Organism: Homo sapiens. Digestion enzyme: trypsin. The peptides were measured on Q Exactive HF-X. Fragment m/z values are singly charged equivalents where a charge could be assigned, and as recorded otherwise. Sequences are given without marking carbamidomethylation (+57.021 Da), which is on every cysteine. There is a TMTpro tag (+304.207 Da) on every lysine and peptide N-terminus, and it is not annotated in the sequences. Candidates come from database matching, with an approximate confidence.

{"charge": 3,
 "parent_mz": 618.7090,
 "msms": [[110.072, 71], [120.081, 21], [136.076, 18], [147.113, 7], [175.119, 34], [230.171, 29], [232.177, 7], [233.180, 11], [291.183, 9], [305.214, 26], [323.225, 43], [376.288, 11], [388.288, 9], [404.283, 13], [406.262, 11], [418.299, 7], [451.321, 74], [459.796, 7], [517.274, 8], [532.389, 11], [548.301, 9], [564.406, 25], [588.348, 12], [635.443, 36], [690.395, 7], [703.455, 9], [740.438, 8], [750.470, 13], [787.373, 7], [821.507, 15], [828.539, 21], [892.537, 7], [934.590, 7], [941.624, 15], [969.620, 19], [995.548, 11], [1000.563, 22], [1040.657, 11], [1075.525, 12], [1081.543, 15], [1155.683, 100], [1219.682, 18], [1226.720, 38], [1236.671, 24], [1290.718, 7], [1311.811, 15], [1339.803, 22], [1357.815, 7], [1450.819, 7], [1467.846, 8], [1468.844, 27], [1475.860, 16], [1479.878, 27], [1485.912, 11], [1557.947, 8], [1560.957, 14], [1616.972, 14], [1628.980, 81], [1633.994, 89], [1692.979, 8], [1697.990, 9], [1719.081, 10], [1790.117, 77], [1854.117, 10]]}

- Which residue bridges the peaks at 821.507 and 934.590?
  The distance between the peaks is 113.083, which fits the residue mass of leucine or isoleucine (L/I), 113.084.

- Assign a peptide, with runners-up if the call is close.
  #1 VRM(+15.99)NVLADALK [very high, 99%]

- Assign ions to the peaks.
  tag ion = 305.214, a1 = 376.288, b1 = 404.283, y1 = 451.321, a2 = 532.389, y2 = 564.406, y3 = 635.443, b3-17 = 690.395, y4 = 750.470, y5 = 821.507, y6 = 934.590, b6-64 = 969.620, b7-64 = 1040.657, b8-64 = 1155.683, b8 = 1219.682, b9-64 = 1226.720, b9 = 1290.718, b10-64 = 1339.803, precursor = 1854.117

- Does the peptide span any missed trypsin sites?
  Total missed: 1 (after R2).

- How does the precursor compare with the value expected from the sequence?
  Expected m/z 618.7091; deviation -0.1 ppm.